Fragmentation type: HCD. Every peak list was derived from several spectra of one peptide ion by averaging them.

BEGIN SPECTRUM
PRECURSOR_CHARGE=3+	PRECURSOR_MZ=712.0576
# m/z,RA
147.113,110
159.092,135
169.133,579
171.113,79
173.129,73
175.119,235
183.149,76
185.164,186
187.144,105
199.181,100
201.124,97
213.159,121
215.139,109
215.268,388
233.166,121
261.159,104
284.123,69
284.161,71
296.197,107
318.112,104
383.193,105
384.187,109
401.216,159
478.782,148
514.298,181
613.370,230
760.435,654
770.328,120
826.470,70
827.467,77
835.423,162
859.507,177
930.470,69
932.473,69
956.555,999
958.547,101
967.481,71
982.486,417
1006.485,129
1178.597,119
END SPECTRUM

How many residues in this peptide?
18 residues long.

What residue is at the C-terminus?
Arginine, symbol R.

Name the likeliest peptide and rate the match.
LVTKDYDFPVPVFVLPER, almost certain

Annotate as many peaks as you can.
m/z 175.12: y1
m/z 401.22: y3
m/z 514.30: y4
m/z 613.37: y5
m/z 760.44: y6
m/z 859.51: y7
m/z 956.56: y8
m/z 478.78: y8++
m/z 213.16: b2
m/z 835.42: b7
m/z 982.49: b8
m/z 1178.60: b10
m/z 384.19: y3-NH3
m/z 296.20: b3-H2O
m/z 185.16: a2
m/z 173.13: internal VT-CO
m/z 201.12: internal VT

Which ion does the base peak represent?
The identity of the m/z 956.555 peak is y8: the last 8 residues (PVFVLPER), charge 1+.

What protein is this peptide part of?
Type I restriction enzyme EcoKI endonuclease subunit (hsdR, P08956), residues 121 to 138.

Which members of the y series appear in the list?
y1, y3, y4, y5, y6, y7 and y8.